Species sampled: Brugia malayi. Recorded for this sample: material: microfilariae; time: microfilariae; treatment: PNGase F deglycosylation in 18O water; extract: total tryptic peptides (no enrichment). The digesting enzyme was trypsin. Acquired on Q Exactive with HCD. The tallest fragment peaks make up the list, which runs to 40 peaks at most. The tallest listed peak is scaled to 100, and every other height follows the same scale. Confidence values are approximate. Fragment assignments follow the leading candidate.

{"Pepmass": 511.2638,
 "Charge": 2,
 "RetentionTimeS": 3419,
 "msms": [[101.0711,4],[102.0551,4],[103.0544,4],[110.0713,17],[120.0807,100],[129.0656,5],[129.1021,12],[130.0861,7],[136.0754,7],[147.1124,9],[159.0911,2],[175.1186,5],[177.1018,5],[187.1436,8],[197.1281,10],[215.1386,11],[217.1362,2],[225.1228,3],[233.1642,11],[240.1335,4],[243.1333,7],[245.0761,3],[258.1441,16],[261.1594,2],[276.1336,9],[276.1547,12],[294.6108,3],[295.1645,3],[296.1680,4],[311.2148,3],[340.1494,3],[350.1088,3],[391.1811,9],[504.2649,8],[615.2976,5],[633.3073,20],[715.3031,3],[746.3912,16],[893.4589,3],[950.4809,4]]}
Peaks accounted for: y1 = 147.1124 | y2 = 276.1547 | y3 = 391.1811 | y4 = 504.2649 | y5 = 633.3073 | y6 = 746.3912 | y7 = 893.4589 | y8 = 950.4809 | b2 = 129.0656 | b3 = 276.1336 | y1-H2O = 129.1021 | y1-NH3 = 130.0861 | y2-H2O = 258.1441 | y5-H2O = 615.2976 | a2 = 101.0711 | int. IE-CO = 215.1386 | int. IE-H2O = 225.1228 | int. FI-CO = 233.1642 | int. IE = 243.1333 | int. DE = 245.0761 | int. FI = 261.1594 | imm E = 102.0551 | imm F = 120.0807
Call: AGFIEIDEK, probability 0.99
Elemental formula: C46H72N10O16
Calculated monoisotopic mass: 1020.5128 Da
Mass error: +0.3 ppm
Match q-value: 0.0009
Cleavage: one end was not made by the enzyme
Order not shown by the fragments: none